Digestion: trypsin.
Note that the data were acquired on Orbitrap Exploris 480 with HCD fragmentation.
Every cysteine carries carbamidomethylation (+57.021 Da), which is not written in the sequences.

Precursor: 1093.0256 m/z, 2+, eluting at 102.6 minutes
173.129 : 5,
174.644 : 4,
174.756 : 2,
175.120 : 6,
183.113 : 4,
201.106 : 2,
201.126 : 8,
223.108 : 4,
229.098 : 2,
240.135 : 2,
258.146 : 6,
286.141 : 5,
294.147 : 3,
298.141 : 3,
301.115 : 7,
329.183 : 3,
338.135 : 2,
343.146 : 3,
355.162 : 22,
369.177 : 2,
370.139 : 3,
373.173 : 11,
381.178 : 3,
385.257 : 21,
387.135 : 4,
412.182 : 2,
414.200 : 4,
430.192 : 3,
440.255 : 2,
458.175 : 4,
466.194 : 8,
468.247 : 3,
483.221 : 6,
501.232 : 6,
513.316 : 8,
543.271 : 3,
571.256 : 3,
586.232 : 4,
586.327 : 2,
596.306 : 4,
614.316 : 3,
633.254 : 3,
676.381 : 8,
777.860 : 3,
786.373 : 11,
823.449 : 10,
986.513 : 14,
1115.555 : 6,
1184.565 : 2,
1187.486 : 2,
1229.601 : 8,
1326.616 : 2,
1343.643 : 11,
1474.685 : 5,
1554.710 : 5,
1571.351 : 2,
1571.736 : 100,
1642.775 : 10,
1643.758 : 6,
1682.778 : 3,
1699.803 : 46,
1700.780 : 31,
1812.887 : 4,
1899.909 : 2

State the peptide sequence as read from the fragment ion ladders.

Converting the precursor at m/z 1093.0256 (2+) to neutral mass gives 2184.037 Da.

y series from the C-terminal end, starting value H2O + H+ (19.018):
y1 175.120: +156.102 = R
y3 385.257: +210.137 = a gap (could be L/I + P, in either order)
y4 513.316: +128.059 = Q
y5 676.381: +163.065 = Y
y6 823.449: +147.068 = F
y7 986.513: +163.064 = Y
y8 1115.555: +129.042 = E
y9 1229.601: +114.046 = N
y10 1343.643: +114.042 = N
y11 1474.685: +131.042 = M
y12 1571.736: +97.051 = P
y13 1642.775: +71.039 = A
y14 1699.803: +57.028 = G
y15 1812.887: +113.084 = L/I
y16 1899.909: +87.022 = S
The last y ion falls 285.13 short of MH+, which corresponds to a gap (could be E + R, or V + W, in either order)

The b ions, taken from the N-terminus, build up from a proton (1.007):
b(n) 286.141: +285.134 = a gap (could be E + R, or V + W, in either order)
b(n) 373.173: +87.032 = S
b(n) 614.316: +241.143 = a gap (could be L/I + Q, in either order)

Sequence with mass gaps: [285.134 Da]SLGAPMNNEYFYQ[210.137 Da]R. Mass does not tell L from I, so L stands for either.

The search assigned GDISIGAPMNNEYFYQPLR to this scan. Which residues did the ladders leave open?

285.134 = GDI (calculated 285.132)
210.137 = PL (calculated 210.137)
The peptide's calculated mass is 2184.031 Da.

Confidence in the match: 99%
Fragment matches:
173.129 internal-IS-28
175.120 y1
183.113 internal-IS-18
201.126 internal-IS
258.146 a3
286.141 b3
329.183 internal-SIGA
343.146 internal-PMN
355.162 b4-18
373.173 b4
385.257 y3
468.247 b5-18
513.316 y4
586.232 internal-PMNNE
596.306 b7-18
614.316 b7
676.381 y5
777.860 y12-17^2
786.373 y12^2
823.449 y6
986.513 y7
1115.555 y8
1229.601 y9
1326.616 y10-17
1343.643 y10
1474.685 y11
1554.710 y12-17
1571.736 y12
1642.775 y13
1682.778 y14-17
1699.803 y14
1812.887 y15
1899.909 y16